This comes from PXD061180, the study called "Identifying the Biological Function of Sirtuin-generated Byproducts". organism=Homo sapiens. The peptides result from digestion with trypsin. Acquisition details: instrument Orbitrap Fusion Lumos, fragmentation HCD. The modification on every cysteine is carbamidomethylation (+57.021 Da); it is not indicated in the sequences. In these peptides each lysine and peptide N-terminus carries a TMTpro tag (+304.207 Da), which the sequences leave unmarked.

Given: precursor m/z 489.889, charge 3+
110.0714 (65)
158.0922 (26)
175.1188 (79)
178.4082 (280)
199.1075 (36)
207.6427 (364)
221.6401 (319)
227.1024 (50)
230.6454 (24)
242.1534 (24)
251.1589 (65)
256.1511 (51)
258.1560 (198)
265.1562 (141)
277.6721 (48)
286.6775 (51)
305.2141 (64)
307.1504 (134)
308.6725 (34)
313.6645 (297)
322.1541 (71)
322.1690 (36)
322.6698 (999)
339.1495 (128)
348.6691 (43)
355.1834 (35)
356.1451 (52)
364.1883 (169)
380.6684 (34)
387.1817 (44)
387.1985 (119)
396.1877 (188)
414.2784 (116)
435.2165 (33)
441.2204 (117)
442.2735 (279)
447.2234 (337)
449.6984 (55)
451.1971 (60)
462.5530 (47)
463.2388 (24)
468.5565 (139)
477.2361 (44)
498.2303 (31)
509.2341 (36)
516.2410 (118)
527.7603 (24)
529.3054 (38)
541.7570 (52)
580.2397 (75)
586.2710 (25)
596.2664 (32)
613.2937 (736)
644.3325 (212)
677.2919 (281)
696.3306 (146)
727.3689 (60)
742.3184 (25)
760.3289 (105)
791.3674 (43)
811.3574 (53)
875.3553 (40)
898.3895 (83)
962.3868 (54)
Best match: HSDM(ox)PEEM(ox)R
Confidence in the match: confident
Runners-up: none close
Chemical formula: C52[13C]7H95N15[15N]2O22S2
Source protein: Dynein axonemal light chain 4 (DNAL4, O96015)
Observed mass: 1466.645 Da
Order not fixed by the main ion series: none
Peak identities:
b3++ 322.6698
y5-CH4SO+ 613.2937
b1++ 221.6401
b3-H2O++ 313.6645
y5+ 677.2919
b1+ 442.2735
b3+ 644.3325
y2-CH4SO+ 258.1560
b4++ 396.1877
b2++ 265.1562
precursor-CH4SO+++ 468.5565
y5-CH4SO++ 307.1504
y5++ 339.1495
y3-CH4SO+ 387.1985
y4-CH4SO+ 516.2410
a1+ 414.2784
y6-CH4SO+ 760.3289
y1+ 175.1188
y4+ 580.2397
y2+ 322.1541
immonium H 110.0714
intact tag 305.2141
y3+ 451.1971
b4-CH4SO+ 727.3689
y8-CH4SO+ 962.3868
int. PEE 356.1451
b2-H2O++ 256.1511
int. PE 227.1024
b4-H2O++ 387.1817
b4+ 791.3674
y7-CH4SO+ 875.3553
b2+ 529.3054
int. PE-CO 199.1075
b6++ 509.2341
y1-NH3+ 158.0922